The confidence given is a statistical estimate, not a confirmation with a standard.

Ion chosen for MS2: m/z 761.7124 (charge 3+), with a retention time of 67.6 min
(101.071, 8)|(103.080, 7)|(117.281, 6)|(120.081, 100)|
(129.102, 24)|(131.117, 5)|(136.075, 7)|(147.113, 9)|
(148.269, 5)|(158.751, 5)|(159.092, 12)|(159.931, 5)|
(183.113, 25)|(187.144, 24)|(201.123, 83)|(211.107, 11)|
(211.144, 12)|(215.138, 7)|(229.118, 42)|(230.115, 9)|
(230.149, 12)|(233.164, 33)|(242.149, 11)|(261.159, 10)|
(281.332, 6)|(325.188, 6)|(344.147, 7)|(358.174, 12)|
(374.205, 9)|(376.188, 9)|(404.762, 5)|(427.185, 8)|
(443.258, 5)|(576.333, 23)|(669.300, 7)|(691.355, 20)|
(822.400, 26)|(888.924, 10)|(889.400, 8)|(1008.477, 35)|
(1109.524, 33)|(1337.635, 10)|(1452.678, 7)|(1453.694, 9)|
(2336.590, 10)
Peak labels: 101.071 immonium Q | 120.081 immonium F | 129.102 y1-H2O | 147.113 y1 | 159.092 immonium W | 187.144 internal TL-CO | 201.123 a2 | 211.107 b2-H2O | 215.138 internal TL | 229.118 b2 | 230.115 internal QT | 230.149 internal TK | 233.164 internal FI-CO | 242.149 internal IQ | 261.159 internal FI | 344.147 internal LDD | 358.174 b3-H2O | 376.188 b3 | 576.333 y5 | 691.355 y6 | 822.400 y7 | 888.924 y15-H2O^2 | 1008.477 y8 | 1109.524 y9 | 1337.635 y11
Peptide matches: {"EVFIQTLDDLTWMDAETKK": "confident, 99%"}
Chemical formula: C102H159N23O34S
Calculated mass: 2282.1141 Da
Precursor mass error: +0.6 ppm
Share of listed intensity explained: 79%
Backbone bonds with an ion: 9 of 18
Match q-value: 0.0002

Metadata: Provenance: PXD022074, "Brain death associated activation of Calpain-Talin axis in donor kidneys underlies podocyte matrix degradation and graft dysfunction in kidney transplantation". The biological material was derived from Homo sapiens. Sample conditions: run type: fraction series; material: kidney cortex biopsy, pooled; fraction: gel slice 07. Proteins were proteolysed with trypsin. Which instrument? Q Exactive HF.